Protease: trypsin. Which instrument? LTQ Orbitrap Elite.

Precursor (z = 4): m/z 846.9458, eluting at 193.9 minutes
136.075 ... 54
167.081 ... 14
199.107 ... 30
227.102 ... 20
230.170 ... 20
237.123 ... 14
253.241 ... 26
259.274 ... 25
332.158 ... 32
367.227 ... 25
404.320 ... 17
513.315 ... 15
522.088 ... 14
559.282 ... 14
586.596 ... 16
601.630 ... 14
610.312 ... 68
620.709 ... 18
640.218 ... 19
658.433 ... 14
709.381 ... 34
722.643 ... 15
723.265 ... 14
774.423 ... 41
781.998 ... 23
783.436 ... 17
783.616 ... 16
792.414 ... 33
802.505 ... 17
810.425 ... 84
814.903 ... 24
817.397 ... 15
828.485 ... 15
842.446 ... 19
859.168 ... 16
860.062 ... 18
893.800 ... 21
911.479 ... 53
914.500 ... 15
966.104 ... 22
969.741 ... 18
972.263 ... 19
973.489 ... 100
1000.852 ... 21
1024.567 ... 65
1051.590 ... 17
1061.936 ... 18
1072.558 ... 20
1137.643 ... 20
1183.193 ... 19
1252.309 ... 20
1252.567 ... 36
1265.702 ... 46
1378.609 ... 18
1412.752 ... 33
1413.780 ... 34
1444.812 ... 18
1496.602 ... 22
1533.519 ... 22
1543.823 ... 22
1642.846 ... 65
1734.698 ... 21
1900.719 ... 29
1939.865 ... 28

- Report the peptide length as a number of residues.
  It contains 26 residues.

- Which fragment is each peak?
  136.075 (Imm-Y), 199.107 (internal-PE-28), 227.102 (internal-PE), 230.170 (intact tag), 332.158 (internal-PSF), 367.227 (b1), 513.315 (y4), 610.312 (b3), 709.381 (b4), 774.423 (y6), 792.414 (b5-18), 810.425 (b5), 842.446 (precursor-18^4), 911.479 (y7), 973.489 (b6), 1024.567 (y8), 1072.558 (b7), 1137.643 (y9), 1265.702 (y10), 1642.846 (y13)

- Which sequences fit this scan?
  1. [+229.1629]-HQDVTYVPEPSFLTEFQILHFNPQLR: high, 99%